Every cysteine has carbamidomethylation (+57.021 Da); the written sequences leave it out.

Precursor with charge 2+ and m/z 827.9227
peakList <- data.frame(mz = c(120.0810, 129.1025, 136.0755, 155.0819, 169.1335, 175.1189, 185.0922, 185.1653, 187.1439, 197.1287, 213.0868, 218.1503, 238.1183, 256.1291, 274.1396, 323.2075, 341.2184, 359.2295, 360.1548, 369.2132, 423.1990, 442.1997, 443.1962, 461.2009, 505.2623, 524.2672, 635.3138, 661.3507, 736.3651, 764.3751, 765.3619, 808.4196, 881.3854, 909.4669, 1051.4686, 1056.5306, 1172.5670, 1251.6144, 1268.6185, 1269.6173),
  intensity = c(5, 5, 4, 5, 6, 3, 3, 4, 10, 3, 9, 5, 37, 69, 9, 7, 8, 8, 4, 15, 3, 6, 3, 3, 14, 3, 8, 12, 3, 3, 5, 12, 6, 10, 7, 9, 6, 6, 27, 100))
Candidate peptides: {"ATTIPDFTFGVTADAK": "99%"}
Mods: none; Molecular formula: C75H115N17O25; Mass error: +3.5 ppm; Share of listed intensity explained: 48%; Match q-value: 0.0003; Source protein: Putative aspartyl protease (etp, Q870M3); Species: Sordaria macrospora; Measured neutral mass: 1653.831 Da; Order not fixed by the main ion series: A1-T3, P5-D6, G10-V11, A13-D14, A15-K16
Explained peaks: {"b3-H2O": 256.1291, "y12": 1268.6185, "b4-H2O": 369.2132, "y5": 505.2623, "y7": 661.3507, "y8": 808.4196, "y9": 909.4669, "b3": 274.1396, "y10": 1056.5306, "int. PD": 213.0868, "b12": 1251.6144, "y1-H2O": 129.1025, "b2-H2O": 155.0819, "y2": 218.1503, "immonium F": 120.0810, "int. PDF": 360.1548, "int. PDFT": 461.2009, "int. PD-CO": 185.0922}

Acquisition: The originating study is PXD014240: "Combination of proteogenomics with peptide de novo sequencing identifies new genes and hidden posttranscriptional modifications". The material is from Sordaria macrospora. Experimental condition: strain: R19027 (wild type); genotype: wild type; genome: PRJNA391581; material: mycelium; time: 7 days; medium: BMM liquid medium; method: trypsin digestion, pH 8. Proteins were subjected to digestion with trypsin.